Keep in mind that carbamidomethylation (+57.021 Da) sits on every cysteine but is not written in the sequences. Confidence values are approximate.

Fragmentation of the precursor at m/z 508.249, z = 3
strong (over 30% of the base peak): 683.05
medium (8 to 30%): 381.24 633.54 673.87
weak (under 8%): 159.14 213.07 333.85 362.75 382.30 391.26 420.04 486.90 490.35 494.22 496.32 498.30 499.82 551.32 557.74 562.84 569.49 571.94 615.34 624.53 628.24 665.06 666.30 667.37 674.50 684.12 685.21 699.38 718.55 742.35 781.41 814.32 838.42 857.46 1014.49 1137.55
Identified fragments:
| m/z | ion |
|---|---|
| 159.14 | b_2 |
| 381.24 | y_3 |
| 382.30 | y_3 isotope |
| 486.90 | b_10++ |
| 494.22 | y_4 |
| 551.32 | y_5 |
| 569.49 | y_11++ |
| 571.94 | b_12++ |
| 624.53 | y_12-H2O++ |
| 633.54 | y_12++ |
| 666.30 | y_6 |
| 673.87 | y_13-H2O++ |
| 683.05 | y_13++ |
| 718.55 | y_14++ |
| 742.35 | b_8 |
| 781.41 | y_7 |
| 838.42 | y_8 |
| 857.46 | b_9 |
| 1137.55 | y_11 |
Candidate sequences:
1. SAVKPDSGDDGISFK (99%)
Elemental formula: C65H103N17O25 | Calculated mass: 1521.7311 Da | Bond coverage: 10 of 14 | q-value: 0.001 | Precursor neutral mass: 1521.725 Da | Stretches of unproven order: P5-S7, S13-K15

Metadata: Material from Arabidopsis thaliana was analysed. The sample: material: recombinant phototropin2 protein. The proteins had been digested by trypsin. How were the spectra acquired? On LTQ Orbitrap, using CID. Fragment m/z values are accurate only to about 0.5.